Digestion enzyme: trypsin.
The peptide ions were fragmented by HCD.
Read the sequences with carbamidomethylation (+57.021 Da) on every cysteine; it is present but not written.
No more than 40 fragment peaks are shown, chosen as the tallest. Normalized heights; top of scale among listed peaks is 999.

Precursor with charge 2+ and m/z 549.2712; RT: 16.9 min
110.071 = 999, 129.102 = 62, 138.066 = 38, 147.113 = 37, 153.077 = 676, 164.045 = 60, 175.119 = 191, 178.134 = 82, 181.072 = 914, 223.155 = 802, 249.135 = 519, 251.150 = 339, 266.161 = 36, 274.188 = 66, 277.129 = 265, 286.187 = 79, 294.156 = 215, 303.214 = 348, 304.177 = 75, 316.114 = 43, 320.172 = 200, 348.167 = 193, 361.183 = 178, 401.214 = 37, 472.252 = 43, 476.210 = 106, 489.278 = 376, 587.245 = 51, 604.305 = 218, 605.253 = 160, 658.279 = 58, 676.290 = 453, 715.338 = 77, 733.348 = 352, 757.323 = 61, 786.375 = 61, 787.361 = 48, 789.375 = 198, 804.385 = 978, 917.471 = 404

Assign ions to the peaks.
  147.113 y1 +K
  303.214 y2 +R
  489.278 y4 +AD
  604.305 y5 +D
  733.348 y6 +E
  804.385 y7 +A
  917.471 y8 +I
  181.072 b1 +(+43.01)-H
  294.156 b2 +I
  129.102 y1-H2O
  286.187 y2-NH3
  401.214 y3-NH3
  472.252 y4-NH3
  715.338 y6-H2O
  786.375 y7-H2O
  787.361 y7-NH3
  153.077 a1
  266.161 a2
  316.114 internal AED
  110.071 imm(H)

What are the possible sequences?
1) (+43.01)-HIAEDADRK | 0.99

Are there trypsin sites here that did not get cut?
Missed cleavage count: 1; located after R8.

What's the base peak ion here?
That peak, m/z 110.071, is imm(H): the immonium ion of histidine.

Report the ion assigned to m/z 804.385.
The annotation at m/z 804.385 is y7, which stands for the last 7 residues (AEDADRK), charge 1+.

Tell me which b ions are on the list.
b1 and b2.